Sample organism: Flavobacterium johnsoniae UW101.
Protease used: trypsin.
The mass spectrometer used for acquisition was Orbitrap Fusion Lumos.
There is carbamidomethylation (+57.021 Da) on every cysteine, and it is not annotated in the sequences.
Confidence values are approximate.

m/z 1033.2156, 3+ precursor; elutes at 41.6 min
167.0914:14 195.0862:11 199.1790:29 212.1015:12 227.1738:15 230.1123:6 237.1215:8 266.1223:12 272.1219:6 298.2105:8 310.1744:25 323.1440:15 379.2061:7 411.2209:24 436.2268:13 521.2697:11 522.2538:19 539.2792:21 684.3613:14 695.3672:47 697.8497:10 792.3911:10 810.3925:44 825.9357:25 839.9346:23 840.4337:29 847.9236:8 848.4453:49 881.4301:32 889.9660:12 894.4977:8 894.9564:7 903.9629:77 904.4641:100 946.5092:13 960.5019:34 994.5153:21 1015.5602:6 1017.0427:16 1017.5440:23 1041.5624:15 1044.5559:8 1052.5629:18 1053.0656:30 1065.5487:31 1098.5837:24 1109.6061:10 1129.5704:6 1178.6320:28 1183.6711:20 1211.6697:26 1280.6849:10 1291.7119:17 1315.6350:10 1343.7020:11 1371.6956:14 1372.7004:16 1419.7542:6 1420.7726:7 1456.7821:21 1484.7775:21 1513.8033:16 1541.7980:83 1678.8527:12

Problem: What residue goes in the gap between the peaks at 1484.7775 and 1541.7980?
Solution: The difference is 57.0205, which corresponds to glycine (G), residue mass 57.0215.

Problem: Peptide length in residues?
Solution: Number of residues: 28.

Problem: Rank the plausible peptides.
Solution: IIADDRPLFGICLGHQIIALAN[Deamidated]GVQTYK, probability 0.99

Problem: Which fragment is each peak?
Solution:
| m/z | ion |
|---|---|
| 167.09 | int GH-CO |
| 195.09 | int GH |
| 199.18 | a2 |
| 212.10 | int QT-H2O |
| 227.17 | b2 |
| 230.11 | int QT |
| 266.12 | int HQ |
| 272.12 | int N[Deamidated]GV |
| 298.21 | b3 |
| 310.17 | y2 |
| 323.14 | int GHQ |
| 379.21 | int HQI |
| 411.22 | y3 |
| 436.23 | int LGHQ |
| 521.27 | y4-H2O |
| 522.25 | y4-NH3 |
| 539.28 | y4 |
| 684.36 | b6 |
| 695.37 | y6 |
| 810.39 | y7 |
| 839.93 | b15++ |
| 840.43 | b15++ 13C |
| 881.43 | y8 |
| 894.50 | b8 |
| 894.96 | b16-H2O++ |
| 903.96 | b16++ |
| 904.46 | b16++ 13C |
| 960.50 | b17++ |
| 994.52 | y9 |
| 1017.04 | b18++ |
| 1017.54 | b18++ 13C |
| 1041.56 | b9 |
| 1052.56 | b19++ |
| 1053.07 | b19++ 13C |
| 1065.55 | y10 |
| 1098.58 | b10 |
| 1178.63 | y11 |
| 1183.67 | a11 |
| 1211.67 | b11 |
| 1291.71 | y12 |
| 1343.70 | a12 |
| 1371.70 | b12 |
| 1372.70 | b12 13C |
| 1456.78 | a13 |
| 1484.78 | b13 |
| 1513.80 | a14 |
| 1541.80 | b14 |
| 1678.85 | b15 |

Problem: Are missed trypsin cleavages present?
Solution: None present.

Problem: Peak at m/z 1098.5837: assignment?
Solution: m/z 1098.5837 is identified as b10, representing the first 10 residues (IIADDRPLFG), charge 1+.

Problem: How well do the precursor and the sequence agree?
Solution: We calculate m/z 1033.2216, so the error is -5.8 ppm.

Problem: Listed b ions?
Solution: b2, b3, b6, b8, b9, b10, b11, b12, b13, b14, b15, b16, b17, b18 and b19.